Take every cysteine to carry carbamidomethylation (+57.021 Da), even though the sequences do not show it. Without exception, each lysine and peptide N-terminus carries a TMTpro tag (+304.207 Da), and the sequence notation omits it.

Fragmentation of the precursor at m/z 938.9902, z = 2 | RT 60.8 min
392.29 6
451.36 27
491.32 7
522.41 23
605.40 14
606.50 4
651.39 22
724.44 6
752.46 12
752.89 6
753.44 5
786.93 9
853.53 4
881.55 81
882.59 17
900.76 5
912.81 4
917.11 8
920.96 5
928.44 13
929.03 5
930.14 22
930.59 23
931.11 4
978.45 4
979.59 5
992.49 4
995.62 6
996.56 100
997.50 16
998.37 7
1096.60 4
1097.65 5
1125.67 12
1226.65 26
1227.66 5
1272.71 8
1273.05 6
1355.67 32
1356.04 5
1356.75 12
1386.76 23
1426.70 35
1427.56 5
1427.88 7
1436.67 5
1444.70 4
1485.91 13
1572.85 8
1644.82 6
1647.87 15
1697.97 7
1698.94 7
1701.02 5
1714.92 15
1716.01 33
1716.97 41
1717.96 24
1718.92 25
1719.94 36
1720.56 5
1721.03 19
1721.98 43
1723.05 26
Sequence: SVNFEDTEEAK
Est. probability: 99%
Calculated mass: 1875.9711 Da
Precursor error: -2.8 ppm
Share of listed intensity explained: 53%
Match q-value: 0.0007
Precursor neutral mass: 1875.966 Da
Specificity: one end was not made by the enzyme
Peak identities: y_1 = 451.36, y_2 = 522.41, y_3 = 651.39, y_5 = 881.55, y_6 = 996.56, y_7 = 1125.67, y_8 = 1272.71, y_9 = 1386.76, y_10 = 1485.91, b_1 = 392.29, b_2 = 491.32, b_3 = 605.40, b_4 = 752.46, b_7 = 1097.65, b_8 = 1226.65, b_9 = 1355.67, b_10 = 1426.70, a_4 = 724.44, a_5 = 853.53, precursor-H2O^2+ = 930.14, b_3 M+1 = 606.50, y_5 M+1 = 882.59, y_6 M+1 = 997.50, b_8 M+1 = 1227.66, b_10 M+1 = 1427.56

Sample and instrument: Origin (species): Macaca mulatta. Proteins were cut into peptides with trypsin. The mass spectrometer used for acquisition was Orbitrap Fusion. Fragment tolerance: 0.5 m/z.